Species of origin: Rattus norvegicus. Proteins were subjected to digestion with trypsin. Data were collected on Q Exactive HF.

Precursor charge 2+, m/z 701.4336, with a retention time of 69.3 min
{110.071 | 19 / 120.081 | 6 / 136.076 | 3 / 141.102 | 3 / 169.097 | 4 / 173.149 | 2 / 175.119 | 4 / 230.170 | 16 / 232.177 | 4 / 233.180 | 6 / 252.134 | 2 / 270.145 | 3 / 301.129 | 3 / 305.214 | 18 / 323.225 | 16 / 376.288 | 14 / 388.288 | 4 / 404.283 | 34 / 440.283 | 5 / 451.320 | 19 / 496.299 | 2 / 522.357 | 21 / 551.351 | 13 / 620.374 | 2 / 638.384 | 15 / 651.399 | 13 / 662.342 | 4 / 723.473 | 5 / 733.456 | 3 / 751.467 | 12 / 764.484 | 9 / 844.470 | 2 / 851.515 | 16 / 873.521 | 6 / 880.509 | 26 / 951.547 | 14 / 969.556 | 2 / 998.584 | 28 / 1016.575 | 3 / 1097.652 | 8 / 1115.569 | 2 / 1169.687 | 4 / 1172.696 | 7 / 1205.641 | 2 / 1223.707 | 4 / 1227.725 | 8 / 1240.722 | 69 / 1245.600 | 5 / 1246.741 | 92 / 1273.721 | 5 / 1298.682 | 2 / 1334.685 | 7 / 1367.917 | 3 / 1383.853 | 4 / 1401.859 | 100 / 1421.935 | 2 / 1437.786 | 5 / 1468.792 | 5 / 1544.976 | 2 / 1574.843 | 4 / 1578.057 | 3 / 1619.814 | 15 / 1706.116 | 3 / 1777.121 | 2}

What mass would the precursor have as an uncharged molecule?
From (m/z − 1.00728) × 2 we get 1400.853 Da.

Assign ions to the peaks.
451.320 = y1+ +K[TMTpro]; 522.357 = y2+ +A; 651.399 = y3+ +E; 764.484 = y4+ +L; 851.515 = y5+ +S; 998.584 = y6+ +F; 404.283 = b1+ +[TMTpro]-V; 551.351 = b2+ +F; 638.384 = b3+ +S; 751.467 = b4+ +L; 880.509 = b5+ +E; 951.547 = b6+ +A; 620.374 = b3-H2O+; 733.456 = b4-H2O+; 376.288 = a1+; 723.473 = a4+; 1401.859 = precursor+; 120.081 = Imm-F; 305.214 = whole tag

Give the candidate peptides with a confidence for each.
* [TMTpro]-VFSLEAK[TMTpro] [almost certain]

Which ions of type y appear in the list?
y1, y2, y3, y4, y5 and y6.

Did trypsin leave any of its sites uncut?
It has none.